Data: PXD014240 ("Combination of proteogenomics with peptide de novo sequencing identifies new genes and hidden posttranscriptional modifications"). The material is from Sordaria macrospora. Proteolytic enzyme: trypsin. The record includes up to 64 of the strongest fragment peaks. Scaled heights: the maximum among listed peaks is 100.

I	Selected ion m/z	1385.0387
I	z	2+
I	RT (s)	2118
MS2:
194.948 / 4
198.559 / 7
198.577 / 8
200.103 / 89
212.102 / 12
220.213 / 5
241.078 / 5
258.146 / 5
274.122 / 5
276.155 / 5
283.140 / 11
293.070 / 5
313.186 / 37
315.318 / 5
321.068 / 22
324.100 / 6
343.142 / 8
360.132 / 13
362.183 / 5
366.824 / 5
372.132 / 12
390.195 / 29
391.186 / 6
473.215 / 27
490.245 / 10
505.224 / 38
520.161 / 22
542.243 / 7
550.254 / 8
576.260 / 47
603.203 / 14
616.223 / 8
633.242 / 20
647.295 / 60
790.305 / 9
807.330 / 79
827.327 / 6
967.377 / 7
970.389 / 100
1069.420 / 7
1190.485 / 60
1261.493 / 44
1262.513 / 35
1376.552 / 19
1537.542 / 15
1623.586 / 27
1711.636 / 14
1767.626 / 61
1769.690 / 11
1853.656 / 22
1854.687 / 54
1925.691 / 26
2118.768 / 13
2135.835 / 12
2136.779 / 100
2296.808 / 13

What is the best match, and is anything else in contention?
1. AQIC[Carbamidomethyl]C[Carbamidomethyl]PNASGSSC[Carbamidomethyl]DAGYYC[Carbamidomethyl]AADNEK	confident

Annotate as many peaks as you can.
200.103 is b2, 212.102 is int PN, 258.146 is y2-H2O, 274.122 is int IC[Carbamidomethyl], 276.155 is y2, 283.140 is int PNA, 293.070 is int C[Carbamidomethyl]C[Carbamidomethyl]-CO, 313.186 is b3, 321.068 is int C[Carbamidomethyl]C[Carbamidomethyl], 324.100 is int YC[Carbamidomethyl], 372.132 is int C[Carbamidomethyl]PN, 390.195 is y3, 473.215 is b4, 505.224 is y4, 576.260 is y5, 616.223 is b5-NH3, 633.242 is b5, 647.295 is y6, 790.305 is y7-NH3, 807.330 is y7, 827.327 is b7-NH3, 970.389 is y8, 1190.485 is y10, 1261.493 is y11, 1376.552 is y12, 1623.586 is y14, 1767.626 is y16, 1854.687 is y17, 1925.691 is y18

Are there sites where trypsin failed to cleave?
Missed cleavages: none.

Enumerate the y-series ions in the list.
y2, y3, y4, y5, y6, y7, y8, y10, y11, y12, y14, y16, y17 and y18.